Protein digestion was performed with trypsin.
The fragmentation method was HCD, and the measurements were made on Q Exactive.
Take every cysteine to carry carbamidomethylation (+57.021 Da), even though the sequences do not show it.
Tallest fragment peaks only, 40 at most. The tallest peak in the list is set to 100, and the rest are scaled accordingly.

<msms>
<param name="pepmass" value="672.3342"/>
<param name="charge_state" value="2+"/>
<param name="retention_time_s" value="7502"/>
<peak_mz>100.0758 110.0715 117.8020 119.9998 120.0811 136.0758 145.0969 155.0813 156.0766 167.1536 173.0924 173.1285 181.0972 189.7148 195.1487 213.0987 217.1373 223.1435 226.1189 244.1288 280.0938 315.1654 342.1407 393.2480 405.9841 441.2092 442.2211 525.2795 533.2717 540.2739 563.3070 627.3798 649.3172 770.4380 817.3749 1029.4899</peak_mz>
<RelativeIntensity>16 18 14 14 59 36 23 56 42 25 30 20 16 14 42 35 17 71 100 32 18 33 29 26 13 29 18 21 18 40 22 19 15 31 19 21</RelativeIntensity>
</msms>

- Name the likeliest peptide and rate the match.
  ATAAFNDIVVEGH (99%)

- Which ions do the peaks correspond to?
  110.0715: immonium H, 120.0811: immonium F, 145.0969: a2, 155.0813: b2-H2O, 156.0766: y1, 173.0924: b2, 213.0987: y2, 226.1189: b3-H2O, 244.1288: b3, 315.1654: b4, 342.1407: y3, 441.2092: y4, 540.2739: y5, 1029.4899: y9

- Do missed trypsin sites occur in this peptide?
  Zero.

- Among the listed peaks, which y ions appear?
  y1, y2, y3, y4, y5 and y9.

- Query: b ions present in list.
  b2, b3 and b4.

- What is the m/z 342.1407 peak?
  The identity of the m/z 342.1407 peak is y3: the last 3 residues (EGH), charge 1+.